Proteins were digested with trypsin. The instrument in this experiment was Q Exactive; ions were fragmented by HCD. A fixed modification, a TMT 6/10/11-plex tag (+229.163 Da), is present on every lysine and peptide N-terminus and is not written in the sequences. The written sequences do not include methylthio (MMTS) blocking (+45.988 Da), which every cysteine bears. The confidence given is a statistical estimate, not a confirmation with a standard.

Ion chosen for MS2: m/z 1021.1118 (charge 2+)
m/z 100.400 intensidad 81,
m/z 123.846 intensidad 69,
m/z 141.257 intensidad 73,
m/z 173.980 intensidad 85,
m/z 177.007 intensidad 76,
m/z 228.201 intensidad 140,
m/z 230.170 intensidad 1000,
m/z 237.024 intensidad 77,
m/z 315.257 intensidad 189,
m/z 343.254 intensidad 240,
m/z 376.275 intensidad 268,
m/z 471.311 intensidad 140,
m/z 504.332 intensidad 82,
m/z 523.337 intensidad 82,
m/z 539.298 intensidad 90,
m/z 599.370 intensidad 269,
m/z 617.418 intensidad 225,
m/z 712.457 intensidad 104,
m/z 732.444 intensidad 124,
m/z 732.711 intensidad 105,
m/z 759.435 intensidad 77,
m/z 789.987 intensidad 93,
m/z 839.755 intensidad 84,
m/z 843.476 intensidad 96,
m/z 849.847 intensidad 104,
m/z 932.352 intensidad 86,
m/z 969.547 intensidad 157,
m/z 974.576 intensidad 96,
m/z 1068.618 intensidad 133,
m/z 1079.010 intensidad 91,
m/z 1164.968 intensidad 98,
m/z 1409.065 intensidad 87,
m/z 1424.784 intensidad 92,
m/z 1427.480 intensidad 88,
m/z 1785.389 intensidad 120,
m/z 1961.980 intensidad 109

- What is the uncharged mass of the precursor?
  Neutral mass = 2 × (m/z − 1.00728) = 2040.209 Da.

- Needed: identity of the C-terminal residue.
  Residue: lysine (K).

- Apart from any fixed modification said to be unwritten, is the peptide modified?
  No modifications to list.

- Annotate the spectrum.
  376.28: y1 | 504.33: y2 | 617.42: y3 | 732.44: y4 | 343.25: b1 | 471.31: b2 | 599.37: b3 | 712.46: b4 | 969.55: b6 | 1068.62: b7 | 1424.78: b10 | 843.48: y5-17 | 315.26: a1 | 230.17: tag ion

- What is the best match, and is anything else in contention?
  IQQLQEVLQDLQK, very strong

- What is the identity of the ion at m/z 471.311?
  The peak at m/z 471.311 is b2: the first 2 residues (IQ), charge 1+.

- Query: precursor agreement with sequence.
  A theoretical m/z of 1021.1065 puts the error at +5.2 ppm.

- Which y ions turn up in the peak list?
  y1, y2, y3 and y4.